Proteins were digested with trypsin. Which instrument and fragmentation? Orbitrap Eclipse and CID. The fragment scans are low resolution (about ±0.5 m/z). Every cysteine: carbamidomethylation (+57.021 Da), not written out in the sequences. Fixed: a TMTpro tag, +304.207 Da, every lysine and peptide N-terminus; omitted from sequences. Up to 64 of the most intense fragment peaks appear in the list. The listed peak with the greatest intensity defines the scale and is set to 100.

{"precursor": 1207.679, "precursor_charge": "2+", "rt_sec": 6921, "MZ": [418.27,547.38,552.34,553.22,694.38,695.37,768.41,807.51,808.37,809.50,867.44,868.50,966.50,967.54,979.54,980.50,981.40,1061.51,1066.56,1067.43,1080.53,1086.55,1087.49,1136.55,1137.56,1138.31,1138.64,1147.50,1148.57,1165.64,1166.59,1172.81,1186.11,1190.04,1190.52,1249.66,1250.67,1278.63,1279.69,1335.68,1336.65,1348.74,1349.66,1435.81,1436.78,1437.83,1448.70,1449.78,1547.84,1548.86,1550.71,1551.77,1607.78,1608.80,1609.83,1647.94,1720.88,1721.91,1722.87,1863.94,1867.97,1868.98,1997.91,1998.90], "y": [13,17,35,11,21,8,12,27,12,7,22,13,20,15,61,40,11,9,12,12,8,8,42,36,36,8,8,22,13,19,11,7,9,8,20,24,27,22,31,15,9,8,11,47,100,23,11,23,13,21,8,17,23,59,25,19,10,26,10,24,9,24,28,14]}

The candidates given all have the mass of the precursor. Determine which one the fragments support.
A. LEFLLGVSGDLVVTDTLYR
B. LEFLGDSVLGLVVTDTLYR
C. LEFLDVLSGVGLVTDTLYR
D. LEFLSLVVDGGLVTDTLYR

Best fit: B

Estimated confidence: almost certain, 99%
Fragment matches:
b1: 418.27
b2: 547.38
y4: 552.34
y4 M+1: 553.22
b3: 694.38
b3 M+1: 695.37
y6: 768.41
b4: 807.51
b4 M+1: 808.37
y7: 867.44
y7 M+1: 868.50
y8: 966.50
y8 M+1: 967.54
b6: 979.54
b6 M+1: 980.50
y9-H2O: 1061.51
b7: 1066.56
y10: 1136.55
b8: 1165.64
b8 M+1: 1166.59
y11: 1249.66
a9: 1250.67
b9: 1278.63
b10: 1335.68
b10 M+1: 1336.65
y12: 1348.74
y13: 1435.81
b11: 1448.70
b12: 1547.84
y14: 1550.71
y15: 1607.78
y16: 1720.88
y17: 1867.97